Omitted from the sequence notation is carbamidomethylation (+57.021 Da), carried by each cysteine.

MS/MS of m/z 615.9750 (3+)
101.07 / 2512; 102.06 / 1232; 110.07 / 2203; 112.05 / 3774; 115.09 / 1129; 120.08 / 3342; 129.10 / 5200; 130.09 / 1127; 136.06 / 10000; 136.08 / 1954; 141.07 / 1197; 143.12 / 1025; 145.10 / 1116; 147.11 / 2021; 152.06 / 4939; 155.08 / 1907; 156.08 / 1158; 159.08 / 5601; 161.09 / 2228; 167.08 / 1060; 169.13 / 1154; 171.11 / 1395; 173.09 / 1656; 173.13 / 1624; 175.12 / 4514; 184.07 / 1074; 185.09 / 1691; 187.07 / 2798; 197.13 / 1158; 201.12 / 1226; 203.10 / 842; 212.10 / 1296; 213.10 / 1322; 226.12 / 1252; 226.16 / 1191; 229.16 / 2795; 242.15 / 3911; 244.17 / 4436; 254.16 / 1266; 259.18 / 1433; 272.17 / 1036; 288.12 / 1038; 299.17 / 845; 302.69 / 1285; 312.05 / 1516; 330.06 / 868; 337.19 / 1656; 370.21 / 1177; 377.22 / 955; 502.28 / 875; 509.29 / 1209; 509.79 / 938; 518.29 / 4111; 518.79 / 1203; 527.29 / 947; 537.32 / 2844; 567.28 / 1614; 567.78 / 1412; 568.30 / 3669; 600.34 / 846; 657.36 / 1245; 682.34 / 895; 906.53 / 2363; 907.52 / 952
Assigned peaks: -
Putative peptide: no peptide assigned
Observed mass: 1844.903 Da

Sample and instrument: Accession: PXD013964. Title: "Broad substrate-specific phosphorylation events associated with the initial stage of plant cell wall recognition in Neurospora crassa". Organism(s): Neurospora crassa. Conditions of this sample: strain: FGSC 2489; genotype: wild type; medium: Vogel's salts, pre-grown on 2% sucrose; treatment: D-xylose; dose: 2 mM; time: 2 minute; extract: IMAC phosphopeptide enrichment. Instrument = Q Exactive. MS2 resolution: low (0.5 m/z tolerance).